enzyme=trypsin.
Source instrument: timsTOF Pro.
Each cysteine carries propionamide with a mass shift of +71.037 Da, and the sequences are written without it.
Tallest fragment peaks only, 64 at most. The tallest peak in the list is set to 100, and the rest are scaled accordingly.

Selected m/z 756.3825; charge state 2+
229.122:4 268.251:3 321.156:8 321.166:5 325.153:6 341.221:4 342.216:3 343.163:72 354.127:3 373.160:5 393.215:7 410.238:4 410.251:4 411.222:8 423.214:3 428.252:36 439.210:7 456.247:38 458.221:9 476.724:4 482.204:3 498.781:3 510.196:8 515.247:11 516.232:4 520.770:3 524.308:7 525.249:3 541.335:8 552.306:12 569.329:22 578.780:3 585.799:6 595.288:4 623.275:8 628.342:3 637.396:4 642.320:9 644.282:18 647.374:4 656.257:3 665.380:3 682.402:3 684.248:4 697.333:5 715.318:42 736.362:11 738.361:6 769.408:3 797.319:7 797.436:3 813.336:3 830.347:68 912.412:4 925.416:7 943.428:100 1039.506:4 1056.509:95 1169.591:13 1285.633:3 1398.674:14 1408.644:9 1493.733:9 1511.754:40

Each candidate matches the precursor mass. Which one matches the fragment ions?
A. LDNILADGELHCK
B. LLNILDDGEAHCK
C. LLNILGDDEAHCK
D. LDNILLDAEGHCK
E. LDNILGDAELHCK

Option D. The counts of b and y ions that match are 11 for A, 8 for B, 4 for C, 17 for D and 11 for E.

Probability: 99%
Identified fragments: 943.428 = y8 | 1056.509 = y9 | 343.163 = b3 | 830.347 = y7 | 715.318 = y6 | 1511.754 = parent | 456.247 = b4 | 428.252 = a4 | 569.329 = b5 | 644.282 = y5 | 1398.674 = y12 | 1169.591 = y10 | 552.306 = b5-NH3 | 515.247 = y4 | 458.221 = y3 | 642.320 = y11²⁺ | 541.335 = a5 | 321.156 = y2 | 925.416 = y8-H2O | 439.210 = b4-NH3 | 325.153 = b3-H2O | 1039.506 = y9-NH3 | 341.221 = int(NIL) | 229.122 = b2 | 665.380 = b6-NH3 | 797.436 = b7 | 682.402 = b6